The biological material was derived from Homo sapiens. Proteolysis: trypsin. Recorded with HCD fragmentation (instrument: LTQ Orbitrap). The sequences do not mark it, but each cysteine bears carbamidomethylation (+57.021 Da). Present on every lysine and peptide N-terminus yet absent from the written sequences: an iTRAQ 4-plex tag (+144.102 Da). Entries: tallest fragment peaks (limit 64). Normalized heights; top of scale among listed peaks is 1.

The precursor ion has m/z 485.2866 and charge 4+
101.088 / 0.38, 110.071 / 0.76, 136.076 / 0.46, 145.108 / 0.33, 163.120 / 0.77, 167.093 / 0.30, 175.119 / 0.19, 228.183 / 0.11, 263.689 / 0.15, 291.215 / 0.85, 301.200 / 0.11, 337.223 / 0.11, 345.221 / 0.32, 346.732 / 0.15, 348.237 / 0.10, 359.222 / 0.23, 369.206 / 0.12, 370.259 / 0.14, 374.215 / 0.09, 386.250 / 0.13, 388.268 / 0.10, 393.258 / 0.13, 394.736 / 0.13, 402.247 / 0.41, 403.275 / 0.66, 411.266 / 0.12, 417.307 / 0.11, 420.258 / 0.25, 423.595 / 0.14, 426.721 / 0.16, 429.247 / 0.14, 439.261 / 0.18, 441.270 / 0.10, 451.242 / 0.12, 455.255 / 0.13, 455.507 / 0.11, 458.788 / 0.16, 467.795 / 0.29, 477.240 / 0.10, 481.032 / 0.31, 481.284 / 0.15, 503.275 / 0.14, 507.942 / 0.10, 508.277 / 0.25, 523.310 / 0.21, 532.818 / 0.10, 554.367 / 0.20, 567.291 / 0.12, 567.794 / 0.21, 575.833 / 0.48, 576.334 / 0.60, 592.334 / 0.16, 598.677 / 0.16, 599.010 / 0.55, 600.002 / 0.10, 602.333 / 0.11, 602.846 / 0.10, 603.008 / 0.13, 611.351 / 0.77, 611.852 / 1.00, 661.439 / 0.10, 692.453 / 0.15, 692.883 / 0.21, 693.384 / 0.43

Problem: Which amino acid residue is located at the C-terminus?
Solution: Lysine, i.e. K.

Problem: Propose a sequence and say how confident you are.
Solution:
1. KHYASEEIKEK 90%

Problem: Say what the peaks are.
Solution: 110.071 (imm H) | 136.076 (imm Y) | 145.108 (cleaved tag) | 291.215 (y1) | 346.732 (y3++) | 359.222 (b3++) | 394.736 (b4++) | 402.247 (y2-H2O) | 403.275 (y4++) | 417.307 (b1) | 420.258 (y2) | 429.247 (b5-H2O++) | 458.788 (y5-H2O++) | 467.795 (y5++) | 481.032 (precursor-NH3++++) | 481.284 (precursor-NH3++++ M+1) | 507.942 (y10+++) | 523.310 (y6-H2O++) | 554.367 (b2) | 567.291 (b7++) | 575.833 (y7++) | 576.334 (y7++ M+1) | 611.351 (y8++) | 611.852 (y8++ M+1) | 692.453 (y3) | 692.883 (y9++)

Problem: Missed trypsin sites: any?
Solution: After K1 and K9; 2 in total.

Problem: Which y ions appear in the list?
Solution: y1, y2, y3, y4, y5, y7, y8, y9 and y10.

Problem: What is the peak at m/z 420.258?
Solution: The ion at m/z 420.258 is y2, corresponding to the last 2 residues (EK), charge 1+.